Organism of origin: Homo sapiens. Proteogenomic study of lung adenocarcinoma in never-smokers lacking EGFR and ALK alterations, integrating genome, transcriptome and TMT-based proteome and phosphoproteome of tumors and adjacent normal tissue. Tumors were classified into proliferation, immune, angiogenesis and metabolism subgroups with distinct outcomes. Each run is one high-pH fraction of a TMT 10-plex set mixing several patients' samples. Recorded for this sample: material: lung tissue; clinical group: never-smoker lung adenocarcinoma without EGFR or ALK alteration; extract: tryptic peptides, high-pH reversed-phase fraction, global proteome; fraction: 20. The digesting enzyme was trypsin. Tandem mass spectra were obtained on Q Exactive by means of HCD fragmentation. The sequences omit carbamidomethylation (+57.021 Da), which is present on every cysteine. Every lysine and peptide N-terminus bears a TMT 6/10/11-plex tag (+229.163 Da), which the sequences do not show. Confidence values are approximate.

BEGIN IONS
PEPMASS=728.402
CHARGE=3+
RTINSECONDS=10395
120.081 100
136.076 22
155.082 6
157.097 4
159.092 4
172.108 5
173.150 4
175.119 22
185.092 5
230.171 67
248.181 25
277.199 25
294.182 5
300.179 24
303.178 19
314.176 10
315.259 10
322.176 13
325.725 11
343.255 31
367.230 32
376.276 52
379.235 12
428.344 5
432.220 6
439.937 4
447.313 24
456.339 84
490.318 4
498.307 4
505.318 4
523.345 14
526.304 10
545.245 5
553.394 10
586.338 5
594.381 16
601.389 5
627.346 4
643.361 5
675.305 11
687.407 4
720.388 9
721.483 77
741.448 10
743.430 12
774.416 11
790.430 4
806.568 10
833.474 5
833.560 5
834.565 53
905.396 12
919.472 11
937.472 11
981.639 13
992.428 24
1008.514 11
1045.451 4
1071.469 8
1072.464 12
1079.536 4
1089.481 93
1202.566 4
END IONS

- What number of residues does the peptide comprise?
  17 residues in total.

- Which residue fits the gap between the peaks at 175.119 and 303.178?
  Spacing 128.059 -> glutamine (Q), residue mass 128.059.

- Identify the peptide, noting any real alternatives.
  LLPPALFIPSTENEEQR (confident, 99%)

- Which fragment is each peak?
  120.081 -> immonium F, 157.097 -> int PS-28, 175.119 -> y1, 185.092 -> int PS, 230.171 -> whole tag, 303.178 -> y2, 315.259 -> a1, 343.255 -> b1, 379.235 -> int LPPA, 428.344 -> a2, 432.220 -> y3, 456.339 -> b2, 526.304 -> int PPALF, 545.245 -> y9^2, 553.394 -> b3, 675.305 -> y5, 721.483 -> b5, 806.568 -> a6, 834.565 -> b6, 905.396 -> y7, 981.639 -> b7, 992.428 -> y8, 1071.469 -> y9-18, 1072.464 -> y9-17, 1089.481 -> y9, 1202.566 -> y10

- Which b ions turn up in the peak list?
  b1, b2, b3, b5, b6 and b7.

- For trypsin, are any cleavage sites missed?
  No site was missed.

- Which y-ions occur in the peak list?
  y1, y2, y3, y5, y7, y8, y9 and y10.

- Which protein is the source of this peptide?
  Dipeptidyl peptidase 9 (DPP9, Q86TI2), residues 380 to 396.